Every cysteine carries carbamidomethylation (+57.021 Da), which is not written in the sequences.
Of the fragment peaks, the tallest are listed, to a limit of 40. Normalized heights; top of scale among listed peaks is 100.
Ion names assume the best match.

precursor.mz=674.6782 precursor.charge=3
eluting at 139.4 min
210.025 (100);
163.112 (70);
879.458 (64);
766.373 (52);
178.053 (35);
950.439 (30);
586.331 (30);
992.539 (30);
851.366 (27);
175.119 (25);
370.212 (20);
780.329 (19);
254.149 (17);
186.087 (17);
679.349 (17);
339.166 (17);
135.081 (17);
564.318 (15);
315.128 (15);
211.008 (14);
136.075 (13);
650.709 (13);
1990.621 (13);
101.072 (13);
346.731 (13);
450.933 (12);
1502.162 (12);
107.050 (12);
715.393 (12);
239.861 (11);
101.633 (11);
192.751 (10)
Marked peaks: 175.119 is y1, 564.318 is y4, 679.349 is y5, 766.373 is y6, 879.458 is y7, 992.539 is y8, 186.087 is b2, 315.128 is b3
Proposed sequence: ANEAMAIDTLLISDELFR
Probability correct: 90%
Mods: none
Formula: C88H144N22O30S
Precursor mass error: -0.6 ppm
Matched intensity: 30%
Cleavages seen: 8 of 17
Observed mass: 2021.013 Da

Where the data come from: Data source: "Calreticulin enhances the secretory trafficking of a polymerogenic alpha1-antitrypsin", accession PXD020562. This sample is of Homo sapiens origin. Proteins were proteolysed with trypsin. Ions fragmented via HCD.